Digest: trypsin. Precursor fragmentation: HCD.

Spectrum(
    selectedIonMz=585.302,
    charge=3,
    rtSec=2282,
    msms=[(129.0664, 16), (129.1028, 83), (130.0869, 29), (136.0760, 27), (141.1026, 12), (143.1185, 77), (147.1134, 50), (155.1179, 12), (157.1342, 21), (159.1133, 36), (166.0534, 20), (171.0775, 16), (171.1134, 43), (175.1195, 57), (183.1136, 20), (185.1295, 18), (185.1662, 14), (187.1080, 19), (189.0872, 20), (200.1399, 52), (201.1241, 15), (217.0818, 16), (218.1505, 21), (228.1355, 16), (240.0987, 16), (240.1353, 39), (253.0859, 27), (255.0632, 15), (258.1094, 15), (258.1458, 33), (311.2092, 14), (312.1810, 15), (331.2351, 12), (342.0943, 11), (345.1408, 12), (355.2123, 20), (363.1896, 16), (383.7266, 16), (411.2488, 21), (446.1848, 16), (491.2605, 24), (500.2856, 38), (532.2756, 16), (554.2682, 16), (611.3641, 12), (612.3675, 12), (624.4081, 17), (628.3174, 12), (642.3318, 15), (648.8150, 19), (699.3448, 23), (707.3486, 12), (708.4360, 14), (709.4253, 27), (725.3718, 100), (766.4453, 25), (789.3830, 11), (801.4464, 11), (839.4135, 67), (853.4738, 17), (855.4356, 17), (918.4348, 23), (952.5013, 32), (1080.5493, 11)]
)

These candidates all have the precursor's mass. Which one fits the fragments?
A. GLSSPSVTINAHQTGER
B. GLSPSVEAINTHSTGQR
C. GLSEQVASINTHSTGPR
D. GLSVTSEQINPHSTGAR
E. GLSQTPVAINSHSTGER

D fits best. How many b and y ions does each candidate match? 3 for A, 3 for B, 3 for C, 12 for D and 3 for E.

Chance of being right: 0.99
Peaks accounted for: a2 (143.1185) | b2 (171.1134) | y1 (175.1195) | b3-H2O (240.1353) | b3 (258.1458) | internal SEQ (345.1408) | y7++ (363.1896) | y5 (491.2605) | y6 (628.3174) | y12++ (648.8150) | y13++ (699.3448) | y7 (725.3718) | y8 (839.4135) | y9 (952.5013) | y10 (1080.5493)